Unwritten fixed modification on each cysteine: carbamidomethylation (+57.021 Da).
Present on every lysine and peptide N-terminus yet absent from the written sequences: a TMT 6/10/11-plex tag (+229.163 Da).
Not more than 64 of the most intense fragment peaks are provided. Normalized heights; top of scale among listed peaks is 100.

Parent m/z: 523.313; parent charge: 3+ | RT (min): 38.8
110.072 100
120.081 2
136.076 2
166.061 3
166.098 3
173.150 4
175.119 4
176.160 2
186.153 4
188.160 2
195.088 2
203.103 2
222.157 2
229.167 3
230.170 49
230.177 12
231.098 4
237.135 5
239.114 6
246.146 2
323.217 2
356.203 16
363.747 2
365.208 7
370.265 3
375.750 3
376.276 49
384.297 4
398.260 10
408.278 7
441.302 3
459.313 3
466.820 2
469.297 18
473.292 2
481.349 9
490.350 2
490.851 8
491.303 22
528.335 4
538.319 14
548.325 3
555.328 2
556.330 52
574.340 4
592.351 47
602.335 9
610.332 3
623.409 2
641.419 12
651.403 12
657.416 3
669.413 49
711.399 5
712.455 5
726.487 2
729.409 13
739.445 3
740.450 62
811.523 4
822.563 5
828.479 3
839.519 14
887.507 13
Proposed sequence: PAASLAVHTDK
Confidence in the match: firm, 99%
Competing matches: n/a
PTMs: only the fixed ones
Theoretical neutral mass: 1566.9135 Da
Bonds covered: 9 of 10
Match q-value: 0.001
From protein: Periodic tryptophan protein 1 homolog (PWP1, Q13610)
Protein positions: 291-301
Neutral mass: 1566.917 Da
Residues the ladder does not order: P1-A2
Annotation: 110.072: immonium H, 230.170: cleaved tag, 237.135: internal VH, 239.114: internal HT, 356.203: y4-H2O^2, 365.208: y4^2, 370.265: a2, 376.276: y1, 398.260: b2, 441.302: a3, 469.297: b3, 473.292: y2-H2O, 491.303: y2, 528.335: a4, 538.319: b4-H2O, 556.330: b4, 574.340: y3-H2O, 592.351: y3, 641.419: a5, 651.403: b5-H2O, 669.413: b5, 711.399: y4-H2O, 712.455: a6, 729.409: y4, 740.450: b6, 811.523: a7, 828.479: y5, 839.519: b7

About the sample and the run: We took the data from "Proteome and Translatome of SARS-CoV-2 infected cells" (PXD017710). The material is from Homo sapiens. The sample: run type: fraction series; material: cells; fraction: 7. Digestion: trypsin. Acquisition: HCD on Q Exactive HF.